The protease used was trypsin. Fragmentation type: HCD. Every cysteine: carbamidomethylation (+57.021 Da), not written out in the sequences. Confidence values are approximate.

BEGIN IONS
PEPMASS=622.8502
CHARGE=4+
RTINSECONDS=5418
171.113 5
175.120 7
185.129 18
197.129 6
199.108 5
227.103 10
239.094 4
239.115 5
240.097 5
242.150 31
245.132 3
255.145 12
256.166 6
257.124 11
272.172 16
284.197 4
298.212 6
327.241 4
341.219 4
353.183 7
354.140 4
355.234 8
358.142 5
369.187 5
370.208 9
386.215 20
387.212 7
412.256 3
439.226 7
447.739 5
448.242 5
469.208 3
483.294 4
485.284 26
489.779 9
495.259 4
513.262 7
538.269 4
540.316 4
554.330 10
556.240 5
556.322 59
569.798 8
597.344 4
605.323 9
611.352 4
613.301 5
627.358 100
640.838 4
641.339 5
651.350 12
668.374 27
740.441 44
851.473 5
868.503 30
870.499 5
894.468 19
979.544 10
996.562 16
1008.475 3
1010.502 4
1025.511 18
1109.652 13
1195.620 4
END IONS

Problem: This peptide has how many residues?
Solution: It has 23 residues.

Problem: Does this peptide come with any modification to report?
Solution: No, nothing to report.

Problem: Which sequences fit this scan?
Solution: ALIQQNPEMLAAVLQQLAAVNPR
Probability correct: 99%

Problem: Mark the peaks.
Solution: 171.11 int AV, 175.12 y1+, 185.13 b2+, 199.11 int PE-CO, 227.10 int PE, 242.15 int IQ, 245.13 int ML, 255.15 y2-NH3+, 256.17 int LAA, 257.12 int QQ, 272.17 y2+, 284.20 int AVL, 298.21 b3+, 341.22 int VLQ, 355.23 int LIQ, 358.14 int PEM, 369.19 y3-NH3+, 370.21 int IQQ, 386.22 y3+, 412.26 int AVLQ, 469.21 int QNPE, 483.29 int LIQQ, 485.28 y4+, 554.33 b5+, 556.32 y5+, 613.30 int PEMLAA, 627.36 y6+, 651.35 b6-NH3+, 668.37 b6+, 740.44 y7+, 851.47 y8-NH3+, 868.50 y8+, 894.47 b8+, 996.56 y9+, 1008.48 b9-NH3+, 1025.51 b9+, 1109.65 y10+

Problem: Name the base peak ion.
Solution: That peak, m/z 627.358, is y6+: the last 6 residues (AAVNPR), charge 1+.

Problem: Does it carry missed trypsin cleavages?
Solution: Missed sites: 0.

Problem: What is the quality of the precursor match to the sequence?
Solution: Using the theoretical m/z of 622.8481, one obtains an error of +3.4 ppm.